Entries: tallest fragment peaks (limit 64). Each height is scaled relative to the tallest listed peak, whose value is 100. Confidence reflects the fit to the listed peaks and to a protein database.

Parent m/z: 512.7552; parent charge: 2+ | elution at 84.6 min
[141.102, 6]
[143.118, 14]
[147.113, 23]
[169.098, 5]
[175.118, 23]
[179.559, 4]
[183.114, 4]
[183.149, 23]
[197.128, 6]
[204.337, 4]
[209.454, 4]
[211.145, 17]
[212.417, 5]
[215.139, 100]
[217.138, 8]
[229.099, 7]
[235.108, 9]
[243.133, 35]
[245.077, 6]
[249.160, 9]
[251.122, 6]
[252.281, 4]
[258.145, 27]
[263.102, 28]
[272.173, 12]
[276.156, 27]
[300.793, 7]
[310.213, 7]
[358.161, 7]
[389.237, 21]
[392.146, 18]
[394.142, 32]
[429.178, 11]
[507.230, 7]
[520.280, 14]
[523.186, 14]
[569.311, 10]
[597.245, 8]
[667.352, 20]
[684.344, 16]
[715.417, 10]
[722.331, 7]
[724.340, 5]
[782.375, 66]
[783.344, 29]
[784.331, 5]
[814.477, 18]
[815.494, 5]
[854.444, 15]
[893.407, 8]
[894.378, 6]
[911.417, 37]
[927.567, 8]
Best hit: LEDFMIEK
ID confidence: secure, 99%
Formula: C46H73N9O15S
Calculated mass: 1023.4947 Da
Bonds covered: 7 of 7
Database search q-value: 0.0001
Peaks accounted for: 147.113: y_1+, 215.139: a_2+, 235.108: internal DF-CO, 243.133: b_2+, 245.077: internal ED, 258.145: y_2-H2O+, 263.102: internal DF, 276.156: y_2+, 358.161: b_3+, 389.237: y_3+, 392.146: internal EDF, 394.142: internal DFM, 507.230: internal DFMI, 520.280: y_4+, 523.186: internal EDFM, 667.352: y_5+, 782.375: y_6+, 893.407: y_7-H2O+, 911.417: y_7+

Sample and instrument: The sample analysed here came from Rattus norvegicus. The study asks how long-term dietary disulfiram changes the liver proteome in relation to its anti-obesity effects. Male Sprague-Dawley rats were fed standard diet alone or supplemented with a low or high dose of disulfiram for 12 weeks (8 per group). Livers were analysed by label-free proteomics. The sample: strain: Sprague-Dawley; material: liver; treatment: none (standard diet alone); dose: 0 mg/kg body weight; medium: standard diet; time: 12 weeks. Digestion protease: trypsin. Fragment spectra were generated by HCD and measured on Q Exactive.